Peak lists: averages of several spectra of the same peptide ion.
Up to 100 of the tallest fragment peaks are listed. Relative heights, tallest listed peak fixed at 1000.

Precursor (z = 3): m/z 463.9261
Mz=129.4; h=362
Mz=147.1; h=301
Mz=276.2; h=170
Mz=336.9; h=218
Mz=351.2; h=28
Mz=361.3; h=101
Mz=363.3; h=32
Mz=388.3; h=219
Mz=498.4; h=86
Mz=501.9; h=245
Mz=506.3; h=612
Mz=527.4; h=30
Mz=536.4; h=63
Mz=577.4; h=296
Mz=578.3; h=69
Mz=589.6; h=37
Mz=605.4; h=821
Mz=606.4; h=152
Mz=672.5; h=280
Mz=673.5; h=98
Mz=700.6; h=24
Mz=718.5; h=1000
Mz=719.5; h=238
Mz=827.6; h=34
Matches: {"RYDAVIHFAGLK": 0.90}
Share of listed intensity explained: 82%
Fragment matches: {"147.1": "y1", "336.9": "y6++", "388.3": "y4", "501.9": "b8++", "506.3": "b4", "577.4": "a5", "605.4": "b5", "606.4": "b5 isotope", "672.5": "y6", "673.5": "y6 isotope", "700.6": "b6-H2O", "718.5": "b6", "719.5": "b6 isotope"}

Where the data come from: Sample source (organism): Zea mays. Fragmentation: HCD. The fragment scans are low resolution (about ±0.5 m/z).